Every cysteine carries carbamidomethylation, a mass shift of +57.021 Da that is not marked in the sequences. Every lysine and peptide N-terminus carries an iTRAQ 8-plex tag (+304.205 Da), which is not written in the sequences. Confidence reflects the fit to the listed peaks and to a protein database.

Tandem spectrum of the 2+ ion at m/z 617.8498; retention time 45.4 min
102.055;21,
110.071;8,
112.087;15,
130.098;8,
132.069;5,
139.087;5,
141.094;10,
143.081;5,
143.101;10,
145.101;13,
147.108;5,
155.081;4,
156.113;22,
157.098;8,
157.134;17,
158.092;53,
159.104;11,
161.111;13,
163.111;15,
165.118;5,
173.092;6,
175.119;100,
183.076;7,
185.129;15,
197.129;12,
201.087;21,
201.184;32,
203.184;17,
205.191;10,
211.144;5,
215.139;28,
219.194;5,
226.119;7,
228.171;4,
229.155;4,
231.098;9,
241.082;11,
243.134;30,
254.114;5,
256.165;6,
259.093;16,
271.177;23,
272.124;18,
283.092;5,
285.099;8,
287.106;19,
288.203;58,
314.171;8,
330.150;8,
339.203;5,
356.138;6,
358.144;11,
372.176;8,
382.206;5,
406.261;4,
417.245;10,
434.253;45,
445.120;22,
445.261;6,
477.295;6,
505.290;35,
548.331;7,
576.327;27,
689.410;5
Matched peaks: 102.055 is imm. E, 112.087 is imm. R-NH3, 158.092 is y1-NH3+, 175.119 is y1+, 256.165 is int(AAL), 271.177 is y2-NH3+, 288.203 is y2+, 314.171 is int(ALE), 372.176 is int(LEE), 406.261 is a1+, 417.245 is y3+, 434.253 is b1+, 477.295 is a2+, 505.290 is b2+, 548.331 is a3+, 576.327 is b3+, 689.410 is b4+
Best hit: EAALEELR
Confidence: 95%
Monoisotopic mass: 1233.6872 Da | Mass error: -1.7 ppm | Share of listed intensity explained: 45% | Backbone bonds with an ion: 7 of 7 | Protein match: Ligand-dependent nuclear receptor-interacting factor 1 (Lrif1, Q499M7) | Measured neutral mass: 1233.685 Da | Order not shown by the fragments: none

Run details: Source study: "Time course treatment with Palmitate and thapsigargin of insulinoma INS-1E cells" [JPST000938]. Sample origin: Rattus rattus. Digestion of the proteins employed trypsin. Measured on LTQ Orbitrap Velos (HCD).